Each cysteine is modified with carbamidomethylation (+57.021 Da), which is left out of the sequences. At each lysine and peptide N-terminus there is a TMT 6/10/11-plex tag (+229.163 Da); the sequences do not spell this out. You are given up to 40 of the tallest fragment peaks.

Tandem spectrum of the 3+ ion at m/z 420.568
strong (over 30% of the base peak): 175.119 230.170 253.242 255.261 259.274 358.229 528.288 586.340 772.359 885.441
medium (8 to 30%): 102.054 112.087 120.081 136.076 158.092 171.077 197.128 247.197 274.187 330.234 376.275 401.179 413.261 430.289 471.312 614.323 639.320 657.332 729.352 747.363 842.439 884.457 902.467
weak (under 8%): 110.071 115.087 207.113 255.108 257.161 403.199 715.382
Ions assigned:
y1+ +R 175.119
y2+ +V 274.187
y3+ +R 430.289
y7+ 902.467
b1+ +Q 358.229
b2+ +I 471.312
b3+ +D 586.340
b4+ +E 715.382
y1-NH3+ 158.092
y2-NH3+ 257.161
y3-NH3+ 413.261
y4-NH3+ 528.288
y5-NH3+ 657.332
y6-NH3+ 772.359
y7-H2O+ 884.457
y7-NH3+ 885.441
a1+ 330.234
int(EDR) 401.179
imm. E 102.054
imm. R-NH3 112.087
whole tag 230.170
Candidate: QIDEDRVR 0.99
Modifications: only the fixed ones
Molecular formula: C49[13C]4H91N16[15N]O18
Theoretical neutral mass: 1258.6833 Da
Backbone bonds with an ion: 7 of 7
Source protein: Trichohyalin-plectin-homology domain-containing protein (MGAL_10B032297, A0A8B6CA14)

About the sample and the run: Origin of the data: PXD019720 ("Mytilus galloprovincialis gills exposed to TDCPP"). The sample was obtained from Mytilus galloprovincialis. The sample: run type: fraction series; material: gills; mixed conditions: control, solvent control (acetone) and TDCPP 10 µg/L at 7 and 28 days; extract: high pH reversed-phase peptide fraction; fraction: fraction 1. Peptides were produced with trypsin as the protease. Spectra were acquired on LTQ Orbitrap Elite.